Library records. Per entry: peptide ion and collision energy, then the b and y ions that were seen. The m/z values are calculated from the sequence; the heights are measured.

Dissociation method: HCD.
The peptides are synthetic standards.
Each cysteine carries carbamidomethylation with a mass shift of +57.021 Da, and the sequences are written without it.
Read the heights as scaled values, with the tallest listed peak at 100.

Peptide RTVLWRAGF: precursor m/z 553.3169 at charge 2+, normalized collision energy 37
166.086 89 y1
223.108 50 y2
258.156 7 b2
294.145 11 y3
328.698 9 b5++
357.224 19 b3
406.748 54 b6++
450.246 18 y4
470.309 76 b4
470.777 29 b8++
636.325 32 y5
656.388 41 b5
749.409 47 y6
848.478 67 y7
949.525 100 y8

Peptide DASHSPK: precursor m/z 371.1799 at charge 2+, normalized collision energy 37
147.113 66 y1
187.071 46 b2
234.632 31 y4++
244.166 100 y2
274.103 3 b3
278.148 29 y5++
313.666 13 y6++
331.198 92 y3
411.162 14 b4
468.257 16 y4
498.194 15 b5
555.289 33 y5
595.247 3 b6
626.326 5 y6

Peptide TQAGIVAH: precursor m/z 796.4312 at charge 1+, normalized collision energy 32
156.077 94 y1
227.114 95 y2
230.114 60 b2
301.151 25 b3
326.182 100 y3
358.172 72 b4
471.256 48 b5
496.288 28 y5
567.325 41 y6
570.325 32 b6
641.362 21 b7

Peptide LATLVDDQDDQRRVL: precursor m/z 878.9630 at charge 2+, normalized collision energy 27
185.128 6 b2
286.176 14 b3
387.271 4 y3
399.260 8 b4
498.329 7 b5
515.275 96 y8++
572.789 100 y9++
613.356 5 b6
630.302 7 y10++
671.431 32 y5
679.837 7 y11++
728.383 12 b7
736.379 10 y12++
763.882 20 b13++
786.458 17 y6
786.902 10 y13++
813.416 38 b14++
822.421 91 y14++
856.441 21 b8
971.468 7 b9
1029.544 13 y8
1086.495 9 b10

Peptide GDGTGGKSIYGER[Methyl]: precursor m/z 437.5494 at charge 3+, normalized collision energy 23
173.056 21 b2
189.135 6 y1
230.077 3 b3
269.635 18 y4++
318.177 2 y2
331.125 3 b4
375.199 40 y3
433.740 3 y7++
462.251 8 y8++
490.762 85 y9++
538.262 62 y4
541.285 26 y10++
569.796 100 y11++
573.263 1 b7
651.346 6 y5
660.295 7 b8
738.378 16 y6
773.379 6 b9

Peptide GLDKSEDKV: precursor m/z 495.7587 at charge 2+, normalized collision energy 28
118.086 21 y1
171.113 64 b2
246.181 36 y2
286.140 22 b3
353.193 19 y6++
361.208 31 y3
410.706 46 y7++
414.235 11 b4
437.219 22 b8++
467.248 14 y8++
501.267 8 b5
577.283 58 y5
630.309 32 b6
705.378 31 y6
745.336 100 b7
820.405 90 y7
873.431 33 b8

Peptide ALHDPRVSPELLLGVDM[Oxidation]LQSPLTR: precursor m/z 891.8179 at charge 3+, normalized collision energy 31
175.119 11 y1
185.128 2 b2
276.167 6 y2
322.187 12 b3
389.251 1 y3
437.214 25 b4
438.738 3 b8++
486.303 31 y4
534.267 2 b5
538.774 1 y9++
551.786 46 b10++
573.336 47 y5
608.328 100 b11++
664.870 45 b12++
673.361 3 y12++
701.394 37 y6
721.412 11 b13++
749.922 14 b14++
799.457 3 b15++
814.478 21 y7
856.970 5 b16++
876.469 7 b8
930.488 3 b17++
961.514 11 y8
973.521 2 b9
987.030 1 b18++
1076.541 23 y9
1102.564 25 b10
1119.120 7 y20++
1175.609 7 y10
1215.648 26 b11
1232.630 27 y11
1301.705 4 y23++
1328.732 18 b12
1345.714 7 y12
1441.816 7 b13
1458.798 2 y13
1498.838 4 b14
1712.933 1 b16

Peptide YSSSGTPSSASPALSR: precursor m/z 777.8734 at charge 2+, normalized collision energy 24
175.119 1 y1
251.103 3 b2
262.151 4 y2
375.235 1 y3
425.167 1 b4
482.188 1 b5
486.759 11 y10++
537.283 3 y11++
543.325 10 y5
583.236 12 b6
609.310 1 y13++
630.357 9 y6
652.826 8 y14++
696.342 2 y15++
701.394 5 y7
788.426 6 y8
875.458 4 y9
925.390 2 b10
972.511 100 y10
1012.422 2 b11
1073.559 6 y11
1130.580 8 y12
1217.612 4 y13
1304.644 2 y14